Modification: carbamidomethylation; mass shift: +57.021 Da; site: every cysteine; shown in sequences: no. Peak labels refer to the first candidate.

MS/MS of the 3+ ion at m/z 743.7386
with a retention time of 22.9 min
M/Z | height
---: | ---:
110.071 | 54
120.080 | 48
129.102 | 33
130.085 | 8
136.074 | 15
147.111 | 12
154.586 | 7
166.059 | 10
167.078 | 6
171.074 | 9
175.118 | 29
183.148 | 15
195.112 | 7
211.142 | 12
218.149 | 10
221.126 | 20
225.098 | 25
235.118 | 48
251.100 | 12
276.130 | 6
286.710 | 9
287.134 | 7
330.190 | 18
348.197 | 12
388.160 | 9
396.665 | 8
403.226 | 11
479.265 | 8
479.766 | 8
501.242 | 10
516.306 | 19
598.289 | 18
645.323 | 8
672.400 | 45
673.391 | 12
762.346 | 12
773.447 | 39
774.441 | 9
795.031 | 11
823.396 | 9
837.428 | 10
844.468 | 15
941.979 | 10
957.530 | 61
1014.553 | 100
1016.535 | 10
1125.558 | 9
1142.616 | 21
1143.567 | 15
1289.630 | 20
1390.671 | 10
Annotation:
ion	m/z
y10	1014.553
y9	957.530
H immonium	110.071
F immonium	120.080
internal-PH	235.118
y6	672.400
y7	773.447
y1	175.118
internal-HS	225.098
y11	1142.616
y4	516.306
b5	598.289
b3-H2O	330.190
y8	844.468
a2	183.148
Y immonium	136.074
b2	211.142
b3	348.197
internal-SY	251.100
y3	403.226
internal-HSYL	501.242
y11-NH3	1125.558
internal-HSY	388.160
internal-GP[Oxidation]	171.074
y9²⁺ M+1	479.766
y9²⁺	479.265
y2-NH3	287.134
internal-FQ	276.130
Putative peptide: IPHSYLKTFQGP[Oxidation]ATGVIVER, 75%
Measured neutral mass: 2228.194 Da

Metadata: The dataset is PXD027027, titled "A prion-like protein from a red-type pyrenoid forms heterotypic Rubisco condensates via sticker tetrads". This sample is of Phaeodactylum tricornutum CCAP 1055/1 origin. Co-immunoprecipitation of Rubisco from the diatom Phaeodactylum tricornutum was used to identify Rubisco-interacting proteins that could scaffold the pyrenoid, leading to the linker protein PYCO1. Pull-downs with an anti-Rubisco large subunit antibody were done with or without prior in vivo crosslinking with DSP to capture transient interactions. Sample details: strain: CCAP 1055/1; material: cells, soluble lysate fraction; extract: anti-Rubisco co-immunoprecipitation; treatment: DSP crosslinking. Digested with trypsin. The spectra come from Q Exactive, and fragmentation was by HCD.